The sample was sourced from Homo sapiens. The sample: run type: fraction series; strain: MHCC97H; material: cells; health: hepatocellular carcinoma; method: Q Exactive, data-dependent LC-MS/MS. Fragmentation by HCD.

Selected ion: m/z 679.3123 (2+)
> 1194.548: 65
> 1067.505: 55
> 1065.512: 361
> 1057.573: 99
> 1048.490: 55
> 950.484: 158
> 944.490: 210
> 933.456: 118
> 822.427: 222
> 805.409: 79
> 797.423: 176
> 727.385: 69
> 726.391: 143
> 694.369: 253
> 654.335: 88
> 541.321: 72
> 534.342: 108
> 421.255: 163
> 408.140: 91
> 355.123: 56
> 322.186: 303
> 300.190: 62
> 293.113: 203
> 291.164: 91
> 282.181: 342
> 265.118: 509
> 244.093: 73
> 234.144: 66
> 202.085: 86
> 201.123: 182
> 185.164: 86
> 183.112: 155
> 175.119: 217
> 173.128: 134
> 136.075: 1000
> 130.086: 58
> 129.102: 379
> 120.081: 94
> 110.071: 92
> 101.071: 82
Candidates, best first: {"YEDQQC(+57.02)LVFR": "confident"}
Mods: carbamidomethylation on C6
Formula: C59H88N16O19S
Calculated mass: 1356.6132 Da
Matched intensity: 59%
Source protein: Adenosine 5'-monophosphoramidase HINT2 (HINT2, Q9BX68)
Position in protein: 70-79
Taxon: Homo sapiens
Precursor neutral mass: 1356.610 Da
Order taken from the database: none
Fragment assignments: y1 at 175.12, y2 at 322.19, y3 at 421.26, y4 at 534.34, y5 at 694.37, y6 at 822.43, y7 at 950.48, y8 at 1065.51, y9 at 1194.55, b2 at 293.11, b3 at 408.14, y7-NH3 at 933.46, y8-NH3 at 1048.49, a2 at 265.12, internal DQ at 244.09, imm. Q at 101.07, imm. F at 120.08, imm. Y at 136.08